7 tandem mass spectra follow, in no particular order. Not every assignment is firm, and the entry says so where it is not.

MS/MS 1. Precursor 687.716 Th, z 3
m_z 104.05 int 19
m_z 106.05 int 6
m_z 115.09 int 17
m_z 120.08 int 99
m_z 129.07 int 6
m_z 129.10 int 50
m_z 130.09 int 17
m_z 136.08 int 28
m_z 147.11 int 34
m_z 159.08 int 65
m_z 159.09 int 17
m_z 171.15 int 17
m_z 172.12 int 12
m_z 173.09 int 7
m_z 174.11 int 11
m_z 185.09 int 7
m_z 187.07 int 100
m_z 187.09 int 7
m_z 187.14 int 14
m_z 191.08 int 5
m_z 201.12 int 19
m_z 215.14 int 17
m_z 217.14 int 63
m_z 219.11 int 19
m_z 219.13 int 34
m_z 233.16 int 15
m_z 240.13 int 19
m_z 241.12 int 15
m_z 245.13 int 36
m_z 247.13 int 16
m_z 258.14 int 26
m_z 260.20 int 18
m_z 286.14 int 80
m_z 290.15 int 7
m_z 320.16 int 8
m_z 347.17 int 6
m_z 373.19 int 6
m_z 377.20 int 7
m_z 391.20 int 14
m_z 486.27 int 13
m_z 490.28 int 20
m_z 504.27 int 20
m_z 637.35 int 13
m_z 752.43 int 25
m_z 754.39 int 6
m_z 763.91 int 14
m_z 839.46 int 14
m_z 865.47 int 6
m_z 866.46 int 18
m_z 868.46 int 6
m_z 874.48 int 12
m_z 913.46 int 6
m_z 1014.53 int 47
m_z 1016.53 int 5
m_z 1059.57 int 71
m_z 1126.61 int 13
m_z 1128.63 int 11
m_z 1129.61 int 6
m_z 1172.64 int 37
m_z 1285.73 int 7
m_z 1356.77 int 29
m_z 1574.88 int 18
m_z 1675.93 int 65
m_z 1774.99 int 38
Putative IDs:
- DAVVTAFALIGQKLEDELK at M+1	0.99
Measured neutral mass: 2060.126 Da (M+1 peak)
Ions assigned: 120.08: immonium F, 129.10: y(1)-H2O, 130.09: y(1)-NH3, 147.11: y(1), 159.08: a(2), 173.09: int. TA, 187.07: b(2), 201.12: int. VT, 219.11: int. AF, 258.14: a(3), 260.20: y(2), 286.14: b(3), 290.15: int. AFA, 320.16: int. TAF, 391.20: int. TAFA, 752.43: y(13) 2+, 874.48: y(7), 1059.57: y(9), 1172.64: y(10), 1285.73: y(11), 1356.77: y(12), 1574.88: y(14), 1675.93: y(15), 1774.99: y(16)

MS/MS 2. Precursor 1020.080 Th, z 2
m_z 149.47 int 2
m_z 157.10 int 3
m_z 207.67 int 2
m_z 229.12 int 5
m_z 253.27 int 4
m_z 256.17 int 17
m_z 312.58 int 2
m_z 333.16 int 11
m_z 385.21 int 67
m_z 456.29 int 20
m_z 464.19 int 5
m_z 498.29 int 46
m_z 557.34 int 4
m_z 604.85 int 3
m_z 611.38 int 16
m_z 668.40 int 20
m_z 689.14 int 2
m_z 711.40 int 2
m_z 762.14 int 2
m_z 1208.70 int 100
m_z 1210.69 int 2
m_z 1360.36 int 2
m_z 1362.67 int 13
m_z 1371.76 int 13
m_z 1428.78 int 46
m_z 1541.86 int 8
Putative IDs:
- (carb)-LVELLGYPEVNVLTPALR	0.90
Measured neutral mass: 2038.145 Da
Ions assigned: 157.10: b(1), 229.12: int. VE, 256.17: b(2), 385.21: b(3), 456.29: y(4), 498.29: b(4), 557.34: y(5), 604.85: y(11) 2+, 611.38: b(5), 668.40: b(6), 1208.70: y(11), 1371.76: y(12), 1428.78: y(13), 1541.86: y(14)

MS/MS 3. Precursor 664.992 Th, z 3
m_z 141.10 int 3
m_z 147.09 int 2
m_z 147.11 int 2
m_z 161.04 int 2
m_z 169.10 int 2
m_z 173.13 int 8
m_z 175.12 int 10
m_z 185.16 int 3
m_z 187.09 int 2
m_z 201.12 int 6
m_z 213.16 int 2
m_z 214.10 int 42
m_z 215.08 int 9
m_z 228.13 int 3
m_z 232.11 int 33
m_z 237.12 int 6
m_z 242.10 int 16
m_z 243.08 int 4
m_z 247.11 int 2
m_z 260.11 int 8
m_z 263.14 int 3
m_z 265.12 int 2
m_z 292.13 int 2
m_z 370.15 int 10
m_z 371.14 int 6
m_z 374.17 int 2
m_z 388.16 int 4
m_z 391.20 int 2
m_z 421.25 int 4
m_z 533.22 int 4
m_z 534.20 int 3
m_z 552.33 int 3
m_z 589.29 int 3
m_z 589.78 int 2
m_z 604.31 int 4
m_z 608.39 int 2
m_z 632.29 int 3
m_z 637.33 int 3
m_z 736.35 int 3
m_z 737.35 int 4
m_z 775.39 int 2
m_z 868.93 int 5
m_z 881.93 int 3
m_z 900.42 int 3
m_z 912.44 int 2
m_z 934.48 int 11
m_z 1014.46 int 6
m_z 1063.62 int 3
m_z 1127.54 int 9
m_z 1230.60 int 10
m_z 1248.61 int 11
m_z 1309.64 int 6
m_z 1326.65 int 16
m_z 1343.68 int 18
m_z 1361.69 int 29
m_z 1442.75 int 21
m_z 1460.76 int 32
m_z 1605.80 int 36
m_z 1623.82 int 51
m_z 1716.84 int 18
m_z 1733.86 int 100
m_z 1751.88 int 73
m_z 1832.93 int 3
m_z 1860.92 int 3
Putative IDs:
- STSPALSTKSDTSDAPTTPK at M+1	0.25
- LSGYTMEVTVHSC(cam)QPRK	0.10
Measured neutral mass: 1991.954 Da (M+1 peak)
Ions assigned for the first candidate: 147.11: y(1), 900.42: y(9)-NH3, 1014.46: y(10)-H2O, 1230.60: y(12)-NH3, 1716.84: y(17)

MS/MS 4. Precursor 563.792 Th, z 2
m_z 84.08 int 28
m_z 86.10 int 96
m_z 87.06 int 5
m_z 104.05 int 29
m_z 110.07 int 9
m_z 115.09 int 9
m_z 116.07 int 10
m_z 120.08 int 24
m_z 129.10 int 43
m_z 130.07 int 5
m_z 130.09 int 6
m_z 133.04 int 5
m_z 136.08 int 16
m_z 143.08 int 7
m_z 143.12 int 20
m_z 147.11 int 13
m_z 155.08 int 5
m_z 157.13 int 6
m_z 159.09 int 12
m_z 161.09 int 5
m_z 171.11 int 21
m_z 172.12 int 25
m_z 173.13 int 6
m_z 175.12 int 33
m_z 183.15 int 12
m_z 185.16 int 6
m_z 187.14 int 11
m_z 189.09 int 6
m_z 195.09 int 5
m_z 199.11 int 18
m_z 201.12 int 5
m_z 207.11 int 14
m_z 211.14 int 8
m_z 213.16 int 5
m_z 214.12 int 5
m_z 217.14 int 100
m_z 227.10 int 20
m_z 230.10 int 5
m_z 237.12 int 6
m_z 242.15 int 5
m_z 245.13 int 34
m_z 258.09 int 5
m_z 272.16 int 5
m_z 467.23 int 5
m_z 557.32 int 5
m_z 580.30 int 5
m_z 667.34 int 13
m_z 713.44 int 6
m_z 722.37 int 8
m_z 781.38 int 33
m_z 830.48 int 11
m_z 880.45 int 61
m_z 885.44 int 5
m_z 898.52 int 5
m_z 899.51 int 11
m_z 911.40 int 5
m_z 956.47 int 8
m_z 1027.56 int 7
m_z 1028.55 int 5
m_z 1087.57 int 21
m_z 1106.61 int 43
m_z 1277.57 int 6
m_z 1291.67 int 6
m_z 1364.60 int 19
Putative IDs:
- VAAYFEEVAK	0.75
Measured neutral mass: 1125.569 Da
Ions assigned: 84.08: immonium K-NH3, 120.08: immonium F, 129.10: y(1)-H2O, 130.09: y(1)-NH3, 136.08: immonium Y, 143.12: a(2), 147.11: y(1), 171.11: b(2), 201.12: y(2)-NH3, 242.15: b(3), 722.37: y(6), 885.44: y(7), 956.47: y(8)

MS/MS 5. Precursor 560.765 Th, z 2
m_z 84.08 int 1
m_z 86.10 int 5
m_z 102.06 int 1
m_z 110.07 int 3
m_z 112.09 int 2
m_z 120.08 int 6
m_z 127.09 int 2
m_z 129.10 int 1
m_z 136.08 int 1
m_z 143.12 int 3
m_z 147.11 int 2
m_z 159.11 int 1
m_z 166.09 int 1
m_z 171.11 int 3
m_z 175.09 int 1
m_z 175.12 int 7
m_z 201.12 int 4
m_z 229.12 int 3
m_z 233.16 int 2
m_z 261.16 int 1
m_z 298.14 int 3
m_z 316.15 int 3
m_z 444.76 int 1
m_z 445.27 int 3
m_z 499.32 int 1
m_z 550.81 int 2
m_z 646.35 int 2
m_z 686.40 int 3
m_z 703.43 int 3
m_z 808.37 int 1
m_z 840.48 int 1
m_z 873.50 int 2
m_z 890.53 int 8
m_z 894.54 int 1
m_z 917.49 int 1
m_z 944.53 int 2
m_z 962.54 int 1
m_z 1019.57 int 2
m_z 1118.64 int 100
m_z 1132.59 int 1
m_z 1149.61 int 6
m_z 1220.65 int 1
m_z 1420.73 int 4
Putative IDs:
- VAEYHHAFF	0.30
- VTDEDVENAK at M+1	0.05
Measured neutral mass: 1119.515 Da
Ions assigned for the first candidate: 102.06: immonium E, 110.07: immonium H, 120.08: immonium F, 136.08: immonium Y, 143.12: a(2), 166.09: y(1), 171.11: b(2), 808.37: b(7)

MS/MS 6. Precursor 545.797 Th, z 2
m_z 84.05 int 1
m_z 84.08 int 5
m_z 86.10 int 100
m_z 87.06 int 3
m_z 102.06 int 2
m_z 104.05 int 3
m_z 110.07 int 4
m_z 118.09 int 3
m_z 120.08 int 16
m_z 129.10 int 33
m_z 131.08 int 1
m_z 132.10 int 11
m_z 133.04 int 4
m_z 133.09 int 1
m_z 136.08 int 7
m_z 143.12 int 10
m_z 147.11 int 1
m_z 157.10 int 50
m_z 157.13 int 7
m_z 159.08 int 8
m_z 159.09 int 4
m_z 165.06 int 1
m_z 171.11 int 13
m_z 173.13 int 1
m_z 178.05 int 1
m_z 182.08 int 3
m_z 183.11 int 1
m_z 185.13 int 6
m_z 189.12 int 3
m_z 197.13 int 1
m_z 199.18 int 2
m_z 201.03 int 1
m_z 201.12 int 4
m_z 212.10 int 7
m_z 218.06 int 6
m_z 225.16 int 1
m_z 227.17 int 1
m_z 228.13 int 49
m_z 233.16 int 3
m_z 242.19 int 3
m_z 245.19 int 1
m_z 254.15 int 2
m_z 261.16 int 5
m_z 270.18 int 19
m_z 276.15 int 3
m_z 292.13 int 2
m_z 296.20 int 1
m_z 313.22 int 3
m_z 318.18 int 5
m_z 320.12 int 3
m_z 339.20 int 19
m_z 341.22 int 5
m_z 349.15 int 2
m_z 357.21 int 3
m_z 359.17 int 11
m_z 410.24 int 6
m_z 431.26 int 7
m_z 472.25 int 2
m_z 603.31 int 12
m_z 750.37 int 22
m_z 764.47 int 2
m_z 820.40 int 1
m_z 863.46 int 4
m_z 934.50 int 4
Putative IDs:
- (carb)-LAIFGDLGNK	0.90
Measured neutral mass: 1089.579 Da
Ions assigned: 84.08: immonium K-NH3, 86.10: immonium L/I, 87.06: immonium N, 120.08: immonium F, 129.10: a(1), 143.12: int. LG-CO, 147.11: y(1), 157.10: b(1), 157.13: int. AI-CO, 171.11: int. LG, 185.13: int. AI, 228.13: b(2), 261.16: y(2), 313.22: a(3), 318.18: y(3), 320.12: int. FGD, 341.22: b(3), 431.26: y(4), 603.31: y(6), 750.37: y(7), 863.46: y(8), 934.50: y(9)

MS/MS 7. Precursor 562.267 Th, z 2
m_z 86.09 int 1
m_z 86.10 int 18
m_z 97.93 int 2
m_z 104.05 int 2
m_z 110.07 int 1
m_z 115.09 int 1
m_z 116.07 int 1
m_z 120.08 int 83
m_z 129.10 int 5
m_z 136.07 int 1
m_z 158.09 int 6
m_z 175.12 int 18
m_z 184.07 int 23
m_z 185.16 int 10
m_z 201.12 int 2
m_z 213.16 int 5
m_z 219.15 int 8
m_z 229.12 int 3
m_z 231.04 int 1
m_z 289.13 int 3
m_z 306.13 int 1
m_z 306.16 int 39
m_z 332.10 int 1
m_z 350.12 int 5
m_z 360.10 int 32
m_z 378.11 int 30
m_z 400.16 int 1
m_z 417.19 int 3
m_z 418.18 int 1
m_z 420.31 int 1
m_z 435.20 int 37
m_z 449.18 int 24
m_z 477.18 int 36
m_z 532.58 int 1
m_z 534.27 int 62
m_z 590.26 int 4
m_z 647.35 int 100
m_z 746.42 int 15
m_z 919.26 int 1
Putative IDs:
- C(pyrocam)SFVLVEMR	0.75
Measured neutral mass: 1122.519 Da
Ions assigned: 86.10: immonium L/I, 104.05: immonium M, 120.08: immonium F, 158.09: y(1)-NH3, 175.12: y(1), 185.16: int. VL-CO, 201.12: int. VE-CO, 213.16: int. VL, 229.12: int. VE, 231.04: b(2), 289.13: y(2)-NH3, 306.16: y(2), 350.12: a(3), 360.10: b(3)-H2O, 378.11: b(3), 417.19: y(3)-H2O, 418.18: y(3)-NH3, 435.20: y(3), 449.18: a(4), 477.18: b(4), 534.27: y(4), 590.26: b(5), 647.35: y(5), 746.42: y(6)

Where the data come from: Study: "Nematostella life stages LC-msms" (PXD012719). The sample originates from Nematostella vectensis. The protease used was trypsin. The measurements were made on Q Exactive. Fragment peaks have been charge-reduced to 1+ wherever their charge could be determined.